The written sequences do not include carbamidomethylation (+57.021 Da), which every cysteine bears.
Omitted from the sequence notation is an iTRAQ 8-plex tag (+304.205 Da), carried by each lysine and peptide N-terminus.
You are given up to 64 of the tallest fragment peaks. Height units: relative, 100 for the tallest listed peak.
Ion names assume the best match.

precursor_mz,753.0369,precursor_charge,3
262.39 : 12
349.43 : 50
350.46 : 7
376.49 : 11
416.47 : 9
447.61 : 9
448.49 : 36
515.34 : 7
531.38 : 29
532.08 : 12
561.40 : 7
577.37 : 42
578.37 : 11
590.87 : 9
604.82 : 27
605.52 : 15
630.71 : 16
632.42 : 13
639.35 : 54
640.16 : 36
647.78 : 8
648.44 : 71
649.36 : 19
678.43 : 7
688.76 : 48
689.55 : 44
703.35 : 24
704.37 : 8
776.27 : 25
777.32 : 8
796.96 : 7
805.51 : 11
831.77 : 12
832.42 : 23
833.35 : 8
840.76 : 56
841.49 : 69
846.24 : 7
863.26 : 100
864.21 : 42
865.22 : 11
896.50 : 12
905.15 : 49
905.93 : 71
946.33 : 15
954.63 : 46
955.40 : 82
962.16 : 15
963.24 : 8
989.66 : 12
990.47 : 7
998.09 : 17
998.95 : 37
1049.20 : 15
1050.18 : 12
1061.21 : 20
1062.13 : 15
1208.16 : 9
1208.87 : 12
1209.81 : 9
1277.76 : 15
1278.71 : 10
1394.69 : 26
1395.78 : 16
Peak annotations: 262.39 = y2 +SR | 349.43 = y3 +S | 448.49 = y4 +V | 577.37 = y5 +E | 776.27 = y7 +QA | 863.26 = y8 +S | 561.40 = b3 +AAN | 632.42 = b4 +A | 703.35 = b5 +A | 832.42 = b6 +E | 604.82 = b9^2 +NDF | 1394.69 = b11 +SV | 805.51 = b13^2 +SQ | 840.76 = b14^2 +A | 955.40 = b16^2 +EV | 998.95 = b17^2 +S | 846.24 = y8-NH3 | 639.35 = b10-H2O^2 | 688.76 = b11-H2O^2 | 896.50 = b15-H2O^2 | 989.66 = b17-H2O^2 | 648.44 = y6 or b10^2 | 905.93 = y17^2 or b15^2 | 350.46 = y3 isotope | 578.37 = y5 isotope | 704.37 = b5 isotope | 777.32 = y7 isotope | 833.35 = b6 isotope | 864.21 = y8 isotope | 1395.78 = b11 isotope
Proposed peptide: AANAAENDFSVSQAEVSSR [high]
Molecular formula: C86[13C]7H149N28[15N]O36
Monoisotopic mass: 2256.0925 Da
Mass error: -1.6 ppm
Intensity explained: 61%
Cleavages seen: 12 of 18
Precursor neutral mass: 2256.089 Da

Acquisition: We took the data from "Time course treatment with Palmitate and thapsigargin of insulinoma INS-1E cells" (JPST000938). Organism of origin: Rattus rattus. Experimental condition: material: INS-1E insulinoma cells; strain: INS-1E. Peptides were generated by digestion with trypsin. The mass spectrometer used was LTQ Orbitrap Velos, with CID as the fragmentation method. Fragments were measured at unit resolution, so match them within 0.5 m/z.